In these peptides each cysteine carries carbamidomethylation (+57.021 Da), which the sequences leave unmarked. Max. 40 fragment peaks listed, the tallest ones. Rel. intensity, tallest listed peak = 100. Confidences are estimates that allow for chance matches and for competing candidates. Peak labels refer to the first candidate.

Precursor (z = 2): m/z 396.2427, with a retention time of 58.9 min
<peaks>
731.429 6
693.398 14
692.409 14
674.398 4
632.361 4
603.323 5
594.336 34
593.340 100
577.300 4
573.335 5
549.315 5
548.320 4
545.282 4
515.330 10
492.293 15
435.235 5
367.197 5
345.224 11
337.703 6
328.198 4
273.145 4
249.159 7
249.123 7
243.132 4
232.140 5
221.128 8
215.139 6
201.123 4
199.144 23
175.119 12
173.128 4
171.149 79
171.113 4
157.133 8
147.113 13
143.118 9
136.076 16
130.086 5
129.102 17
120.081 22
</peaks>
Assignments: 175.119 y1 | 232.140 y2 | 345.224 y3 | 492.293 y4 | 593.340 y5 | 692.409 y6 | 199.144 b2 | 328.198 y3-NH3 | 674.398 y6-H2O | 337.703 y6-H2O^2+ | 171.149 a2 | 143.118 int(LG-CO) | 171.113 int(LG) | 173.128 int(VT-CO) | 201.123 int(VT) | 221.128 int(TF-CO) | 249.123 int(TF) | 120.081 immonium F
Leading candidate: VVTFLGR
Confidence in the match: confident, 99%
Molecular formula: C37H62N10O9
Calculated monoisotopic mass: 790.4701 Da
Error: +0.9 ppm
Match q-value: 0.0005
Order not fixed by the main ion series: none

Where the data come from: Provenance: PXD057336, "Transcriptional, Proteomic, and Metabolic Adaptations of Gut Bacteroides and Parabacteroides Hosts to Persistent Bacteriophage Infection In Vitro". Protein cleavage by trypsin. Setup: Orbitrap Exploris 480, HCD.